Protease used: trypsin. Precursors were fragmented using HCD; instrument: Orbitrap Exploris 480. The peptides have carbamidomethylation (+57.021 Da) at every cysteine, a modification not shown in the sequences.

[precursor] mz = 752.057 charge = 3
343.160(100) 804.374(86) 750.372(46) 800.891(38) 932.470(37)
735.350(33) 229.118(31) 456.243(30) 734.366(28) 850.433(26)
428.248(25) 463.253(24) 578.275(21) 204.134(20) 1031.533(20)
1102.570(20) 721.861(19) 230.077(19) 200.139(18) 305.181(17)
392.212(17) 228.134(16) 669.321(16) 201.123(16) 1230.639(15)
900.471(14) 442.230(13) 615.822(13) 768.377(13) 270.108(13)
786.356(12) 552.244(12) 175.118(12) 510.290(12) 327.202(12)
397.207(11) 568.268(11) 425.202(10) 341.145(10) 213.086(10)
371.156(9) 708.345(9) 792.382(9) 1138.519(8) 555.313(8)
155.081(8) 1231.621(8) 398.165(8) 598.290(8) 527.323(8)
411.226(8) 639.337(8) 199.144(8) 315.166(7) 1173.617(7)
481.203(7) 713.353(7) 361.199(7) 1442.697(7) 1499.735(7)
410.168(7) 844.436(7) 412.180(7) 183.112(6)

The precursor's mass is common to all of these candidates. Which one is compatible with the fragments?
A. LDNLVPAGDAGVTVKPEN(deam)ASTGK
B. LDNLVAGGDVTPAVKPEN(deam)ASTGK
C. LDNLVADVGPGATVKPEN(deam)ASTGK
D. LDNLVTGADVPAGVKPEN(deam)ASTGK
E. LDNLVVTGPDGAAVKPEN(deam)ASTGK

LDNLVVTGPDGAAVKPEN(deam)ASTGK (E). The b and y ions that match come to 13 for A, 14 for B, 13 for C, 13 for D and 22 for E.

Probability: 99%
Fragment assignments: 343.160 -> b3; 804.374 -> y8; 750.372 -> y16^2+; 800.891 -> y17^2+; 932.470 -> y9; 229.118 -> b2; 456.243 -> b4; 850.433 -> y18^2+; 428.248 -> a4; 463.253 -> y5; 578.275 -> y6; 204.134 -> y2; 1031.533 -> y10; 1102.570 -> y11; 721.861 -> y15^2+; 230.077 -> internal DN; 200.139 -> internal NL-28; 305.181 -> y3; 392.212 -> y4; 228.134 -> internal NL; 201.123 -> a2; 1230.639 -> y13; 442.230 -> internal DNLV; 615.822 -> y13^2+; 270.108 -> internal GPD; 786.356 -> y8-18; 327.202 -> internal NLV; 341.145 -> internal PDGA; 213.086 -> internal PD; 371.156 -> internal TGPD; 792.382 -> y17-17^2+; 555.313 -> b5; 155.081 -> internal GP; 199.144 -> internal VV; 315.166 -> a3; 1173.617 -> y12; 713.353 -> y15-17^2+; 1442.697 -> y15; 1499.735 -> y16; 412.180 -> internal PDGAA